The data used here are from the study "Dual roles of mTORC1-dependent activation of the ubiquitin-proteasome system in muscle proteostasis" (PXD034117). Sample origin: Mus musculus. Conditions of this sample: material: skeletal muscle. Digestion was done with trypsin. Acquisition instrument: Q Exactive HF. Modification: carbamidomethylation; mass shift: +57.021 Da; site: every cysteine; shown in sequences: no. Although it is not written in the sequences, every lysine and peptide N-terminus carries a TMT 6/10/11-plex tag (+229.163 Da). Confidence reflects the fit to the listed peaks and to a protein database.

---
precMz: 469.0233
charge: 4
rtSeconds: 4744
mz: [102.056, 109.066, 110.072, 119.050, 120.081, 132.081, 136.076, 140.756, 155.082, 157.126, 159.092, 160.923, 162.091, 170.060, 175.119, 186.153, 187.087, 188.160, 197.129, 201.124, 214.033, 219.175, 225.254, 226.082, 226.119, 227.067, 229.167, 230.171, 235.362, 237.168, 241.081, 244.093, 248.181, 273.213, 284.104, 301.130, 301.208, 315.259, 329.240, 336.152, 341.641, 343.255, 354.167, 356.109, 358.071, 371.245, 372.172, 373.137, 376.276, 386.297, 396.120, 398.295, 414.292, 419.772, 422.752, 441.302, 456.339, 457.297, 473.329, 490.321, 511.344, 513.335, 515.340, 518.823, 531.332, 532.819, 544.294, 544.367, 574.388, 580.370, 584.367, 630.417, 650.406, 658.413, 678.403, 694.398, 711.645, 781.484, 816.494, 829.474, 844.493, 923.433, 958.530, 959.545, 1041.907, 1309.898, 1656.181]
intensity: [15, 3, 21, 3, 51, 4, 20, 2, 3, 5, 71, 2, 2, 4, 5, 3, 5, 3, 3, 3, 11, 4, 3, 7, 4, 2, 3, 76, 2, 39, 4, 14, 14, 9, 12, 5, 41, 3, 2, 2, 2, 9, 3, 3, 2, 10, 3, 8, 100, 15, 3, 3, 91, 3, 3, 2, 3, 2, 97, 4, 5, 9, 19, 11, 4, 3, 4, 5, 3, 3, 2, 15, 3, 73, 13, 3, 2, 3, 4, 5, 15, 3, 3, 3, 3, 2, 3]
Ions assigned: {"102.06": "Imm-E", "120.08": "Imm-F", "159.09": "Imm-W", "226.08": "int. NE-H2O", "230.17": "whole tag", "237.17": "y2++", "244.09": "int. NE", "273.21": "a1", "301.13": "int. WN", "301.21": "b1", "373.14": "int. NEE", "376.28": "y1", "386.30": "a2", "414.29": "b2", "473.33": "y2", "511.34": "b3", "544.29": "int. LPFW", "544.37": "y3", "630.42": "a4", "658.41": "b4", "816.49": "a5", "844.49": "b5", "958.53": "b6"}
Putative IDs:
1) ALPFWNEEIAPK, 99%
Mods: only the fixed ones
Calculated monoisotopic mass: 1872.0551 Da
Matched intensity: 71%
Bonds covered: 9 of 11
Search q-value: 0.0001
Taxon: Mus musculus
Measured neutral mass: 1872.064 Da
Order not shown by the fragments: E7-I9